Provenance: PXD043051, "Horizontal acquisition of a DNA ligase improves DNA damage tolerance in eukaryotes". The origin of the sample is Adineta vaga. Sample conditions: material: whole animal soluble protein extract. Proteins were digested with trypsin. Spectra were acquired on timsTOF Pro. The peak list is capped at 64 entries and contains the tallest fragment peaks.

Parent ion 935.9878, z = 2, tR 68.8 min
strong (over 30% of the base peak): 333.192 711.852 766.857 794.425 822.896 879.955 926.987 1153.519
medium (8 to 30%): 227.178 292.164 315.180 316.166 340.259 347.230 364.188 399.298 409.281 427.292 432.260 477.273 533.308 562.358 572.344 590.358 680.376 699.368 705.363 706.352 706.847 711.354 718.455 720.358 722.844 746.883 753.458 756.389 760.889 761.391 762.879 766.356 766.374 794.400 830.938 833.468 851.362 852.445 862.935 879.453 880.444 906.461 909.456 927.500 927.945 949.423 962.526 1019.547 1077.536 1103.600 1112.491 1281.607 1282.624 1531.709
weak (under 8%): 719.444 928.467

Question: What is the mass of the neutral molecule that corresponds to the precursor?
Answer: First m/z − 1.00728, then × 2: 1869.961 Da.

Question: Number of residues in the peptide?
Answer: A total of 15 residues.

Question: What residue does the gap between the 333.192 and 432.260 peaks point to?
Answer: The difference is 99.068, which corresponds to valine (V), residue mass 99.068.

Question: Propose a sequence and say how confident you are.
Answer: LLLSYKDEDNFTVWK [very high]

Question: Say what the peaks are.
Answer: 227.18 b2, 292.16 int. YK, 315.18 y2-H2O, 316.17 y2-NH3, 333.19 y2, 340.26 b3, 364.19 int. LSY, 399.30 a4, 409.28 b4-H2O, 427.29 b4, 432.26 y3, 477.27 int. LLSY, 533.31 y4, 562.36 a5, 572.34 b5-H2O, 590.36 b5, 680.38 y5, 711.35 b12-H2O^2+, 711.85 b12-NH3^2+, 718.46 b6, 720.36 b12^2+, 722.84 y11^2+, 760.89 b13-H2O^2+, 761.39 b13-NH3^2+, 766.36 y12^2+, 794.43 y6, 822.90 y13^2+, 833.47 b7, 862.94 b14^2+, 879.45 y14^2+, 879.96 y14^2+ iso1, 909.46 y7, 926.99 parent-H2O^2+, 962.53 b8, 1077.54 b9, 1153.52 y9, 1281.61 y10, 1531.71 y12

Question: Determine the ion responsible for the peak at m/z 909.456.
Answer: The peak at m/z 909.456 is the ion y7, which here means the last 7 residues (DNFTVWK), charge 1+.

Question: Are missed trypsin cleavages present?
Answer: Missed cleavage count: 1; located after K6.

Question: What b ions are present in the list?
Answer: b2, b3, b4, b5, b6, b7, b8, b9, b12 and b14.

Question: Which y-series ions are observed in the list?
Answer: y2, y3, y4, y5, y6, y7, y9, y10, y11, y12, y13 and y14.